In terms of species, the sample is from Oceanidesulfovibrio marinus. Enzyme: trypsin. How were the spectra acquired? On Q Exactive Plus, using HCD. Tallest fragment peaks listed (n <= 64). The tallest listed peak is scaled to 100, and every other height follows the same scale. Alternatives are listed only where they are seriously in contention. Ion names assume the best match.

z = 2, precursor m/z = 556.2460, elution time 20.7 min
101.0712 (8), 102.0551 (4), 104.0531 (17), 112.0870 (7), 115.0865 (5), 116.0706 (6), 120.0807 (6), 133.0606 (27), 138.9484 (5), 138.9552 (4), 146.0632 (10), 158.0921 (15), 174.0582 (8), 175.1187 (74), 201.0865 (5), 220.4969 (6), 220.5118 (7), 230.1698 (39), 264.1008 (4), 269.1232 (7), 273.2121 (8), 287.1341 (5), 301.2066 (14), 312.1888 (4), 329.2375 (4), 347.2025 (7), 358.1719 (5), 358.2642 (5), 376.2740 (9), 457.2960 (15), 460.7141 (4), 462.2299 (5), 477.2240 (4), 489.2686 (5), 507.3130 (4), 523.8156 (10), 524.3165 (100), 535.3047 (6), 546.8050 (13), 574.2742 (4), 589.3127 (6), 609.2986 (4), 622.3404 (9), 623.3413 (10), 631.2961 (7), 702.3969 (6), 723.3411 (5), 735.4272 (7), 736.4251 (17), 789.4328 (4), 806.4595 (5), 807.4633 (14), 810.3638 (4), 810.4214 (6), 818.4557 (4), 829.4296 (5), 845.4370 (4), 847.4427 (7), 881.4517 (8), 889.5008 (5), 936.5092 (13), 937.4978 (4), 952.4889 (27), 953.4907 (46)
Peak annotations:
175.12: y1
347.20: y3
462.23: y4
609.30: y5
723.34: y6
174.06: b1
158.09: y1-NH3
460.71: y8-H2O++
146.06: a1
101.07: imm Q
104.05: imm M
112.09: imm R-NH3
120.08: imm F
Candidate sequences:
- (ac)-MQSNFDATR, 99%
Molecular formula: C45H70N14O17S | Theoretical neutral mass: 1110.4764 Da | Error: +0.9 ppm | Bond coverage: 6 of 8 | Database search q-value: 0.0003 | Source protein: Polyribonucleotide nucleotidyltransferase (pnp, A0ABX6NLN8) | Measured neutral mass: 1110.477 Da | Order not shown by the fragments: Q2-S3, A7-T8
Probable co-eluting peptide: (tmt)-AYASLAER (2+), giving b3 535.30, b4 622.34, b5 735.43, b6 806.46